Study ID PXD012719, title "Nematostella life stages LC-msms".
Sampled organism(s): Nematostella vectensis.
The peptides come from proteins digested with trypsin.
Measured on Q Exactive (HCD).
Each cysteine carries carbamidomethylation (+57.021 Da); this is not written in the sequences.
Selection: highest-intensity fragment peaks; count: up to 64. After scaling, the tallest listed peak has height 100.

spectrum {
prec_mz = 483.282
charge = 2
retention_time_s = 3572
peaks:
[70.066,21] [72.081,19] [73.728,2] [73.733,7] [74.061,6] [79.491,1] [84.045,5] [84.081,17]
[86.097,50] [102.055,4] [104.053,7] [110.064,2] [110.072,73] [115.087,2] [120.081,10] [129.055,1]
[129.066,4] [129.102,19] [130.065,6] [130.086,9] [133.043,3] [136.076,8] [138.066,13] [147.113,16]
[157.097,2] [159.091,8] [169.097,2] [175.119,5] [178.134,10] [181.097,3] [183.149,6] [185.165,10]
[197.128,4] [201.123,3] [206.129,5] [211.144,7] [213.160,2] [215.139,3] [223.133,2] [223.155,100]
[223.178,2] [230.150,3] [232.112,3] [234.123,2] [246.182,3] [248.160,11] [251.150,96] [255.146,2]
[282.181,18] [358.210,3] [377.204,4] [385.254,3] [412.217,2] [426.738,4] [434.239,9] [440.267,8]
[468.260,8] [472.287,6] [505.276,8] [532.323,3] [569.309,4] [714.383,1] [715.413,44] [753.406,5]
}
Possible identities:
1. HLPLAWTK, 99%
Modifications: none; Chemical formula: C47H72N12O10; Monoisotopic mass: 964.5494 Da; Share of listed intensity explained: 74%; Organism: Nematostella vectensis; Order not shown by the fragments: H1-L2, P3-L4
Identified fragments: imm P = 70.066; imm T = 74.061; imm K-NH3 = 84.081; imm L/I = 86.097; imm H = 110.072; y1-H2O = 129.102; y1-NH3 = 130.086; y1 = 147.113; imm W = 159.091; int. LP-CO = 183.149; int. LP = 211.144; a2 = 223.155; y2-H2O = 230.150; y2 = 248.160; b2 = 251.150; int. PLA = 282.181; y6^2 = 358.210; y3 = 434.239; int. PLAW = 468.260; y4 = 505.276; b5 = 532.323; int. PLAWT = 569.309; y6 = 715.413